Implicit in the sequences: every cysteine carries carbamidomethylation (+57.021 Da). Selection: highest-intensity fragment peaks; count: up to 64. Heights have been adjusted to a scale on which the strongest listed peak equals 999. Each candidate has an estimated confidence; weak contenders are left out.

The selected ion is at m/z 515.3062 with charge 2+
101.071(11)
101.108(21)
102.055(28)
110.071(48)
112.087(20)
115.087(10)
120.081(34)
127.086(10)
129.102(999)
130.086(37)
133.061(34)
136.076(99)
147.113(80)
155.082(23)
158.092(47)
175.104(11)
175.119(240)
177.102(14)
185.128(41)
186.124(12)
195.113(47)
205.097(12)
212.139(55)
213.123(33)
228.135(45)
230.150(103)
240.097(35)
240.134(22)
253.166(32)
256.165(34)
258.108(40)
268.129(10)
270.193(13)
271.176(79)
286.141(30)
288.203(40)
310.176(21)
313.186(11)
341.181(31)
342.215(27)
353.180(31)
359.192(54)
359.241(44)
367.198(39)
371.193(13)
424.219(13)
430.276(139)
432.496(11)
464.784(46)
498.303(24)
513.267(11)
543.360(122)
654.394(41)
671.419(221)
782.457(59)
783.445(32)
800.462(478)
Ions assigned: 175.12 -> y1 | 288.20 -> y2 | 359.24 -> y3 | 430.28 -> y4 | 543.36 -> y5 | 671.42 -> y6 | 800.46 -> y7 | 464.78 -> y8++ | 230.15 -> b2 | 359.19 -> b3 | 158.09 -> y1-NH3 | 270.19 -> y2-H2O | 271.18 -> y2-NH3 | 342.22 -> y3-NH3 | 654.39 -> y6-NH3 | 782.46 -> y7-H2O | 212.14 -> b2-H2O | 213.12 -> b2-NH3 | 341.18 -> b3-H2O | 185.13 -> internal-LA | 240.10 -> internal-EQ-H2O | 256.17 -> internal-LAA | 258.11 -> internal-EQ | 313.19 -> internal-QLA | 353.18 -> internal-EQL-H2O | 371.19 -> internal-EQL | 101.07 -> imm(Q) | 101.11 -> imm(K) | 102.06 -> imm(E) | 112.09 -> imm(R-NH3)
Proposed peptides:
1) TKEQLAALR	very high, 99%
Calculated monoisotopic mass: 1028.5978 Da
Bonds covered: 8 of 8
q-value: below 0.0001

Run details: Organism: Mus musculus. Experimental condition: strain: C57BL/6J; material: hippocampus; time: 7 days after status epilepticus induction. Proteolysis was carried out with trypsin. Acquisition instrument: Q Exactive.